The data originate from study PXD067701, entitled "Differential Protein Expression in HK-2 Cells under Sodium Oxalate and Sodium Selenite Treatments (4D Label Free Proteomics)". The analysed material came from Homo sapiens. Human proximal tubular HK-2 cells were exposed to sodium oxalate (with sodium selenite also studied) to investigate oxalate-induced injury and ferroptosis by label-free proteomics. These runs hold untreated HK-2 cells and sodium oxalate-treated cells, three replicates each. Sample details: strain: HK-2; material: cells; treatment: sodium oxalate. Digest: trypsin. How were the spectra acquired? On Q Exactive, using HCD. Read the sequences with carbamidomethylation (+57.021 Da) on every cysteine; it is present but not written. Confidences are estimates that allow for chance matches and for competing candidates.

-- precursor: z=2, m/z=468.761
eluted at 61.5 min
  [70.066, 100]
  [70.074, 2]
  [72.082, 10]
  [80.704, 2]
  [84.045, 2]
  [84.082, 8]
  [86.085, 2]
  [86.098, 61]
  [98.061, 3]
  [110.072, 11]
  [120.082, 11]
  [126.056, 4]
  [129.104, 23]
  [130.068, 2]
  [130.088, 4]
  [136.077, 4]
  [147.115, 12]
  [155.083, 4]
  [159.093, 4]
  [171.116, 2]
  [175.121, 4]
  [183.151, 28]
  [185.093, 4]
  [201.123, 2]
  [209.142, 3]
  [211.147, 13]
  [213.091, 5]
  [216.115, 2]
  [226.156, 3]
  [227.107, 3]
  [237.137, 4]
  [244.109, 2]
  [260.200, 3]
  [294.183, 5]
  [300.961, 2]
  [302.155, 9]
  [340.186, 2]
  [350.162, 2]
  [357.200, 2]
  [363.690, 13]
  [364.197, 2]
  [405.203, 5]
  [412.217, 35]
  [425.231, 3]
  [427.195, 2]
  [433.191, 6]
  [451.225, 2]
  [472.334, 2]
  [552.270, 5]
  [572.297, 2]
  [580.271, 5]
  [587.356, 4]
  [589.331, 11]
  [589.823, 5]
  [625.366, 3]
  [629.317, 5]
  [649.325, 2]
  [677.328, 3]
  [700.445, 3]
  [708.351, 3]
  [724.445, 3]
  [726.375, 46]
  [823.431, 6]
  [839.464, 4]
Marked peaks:
| m/z | ion |
|---|---|
| 147.115 | y1 +K |
| 294.183 | y2 +F |
| 425.231 | y3 +M |
| 572.297 | y4 +F |
| 629.317 | y5 +G |
| 726.375 | y6 +P |
| 363.690 | y6++ |
| 823.431 | y7 +P |
| 412.217 | y7++ |
| 211.147 | b2 +LP |
| 129.104 | y1-H2O |
| 130.088 | y1-NH3 |
| 183.151 | a2 |
| 155.083 | internal-PG |
| 302.155 | internal-PGF |
| 70.066 | imm(P) |
| 84.082 | imm(K-NH3) |
| 86.098 | imm(L/I) |
| 120.082 | imm(F) |
Top candidate: LPPGFMFK (prob. 99%)
PTMs: none | Monoisotopic mass: 935.4939 Da | Bonds covered: 7 of 7 | Source protein: Myc box-dependent-interacting protein 1 (BIN1, O00499) | Protein's organism: Homo sapiens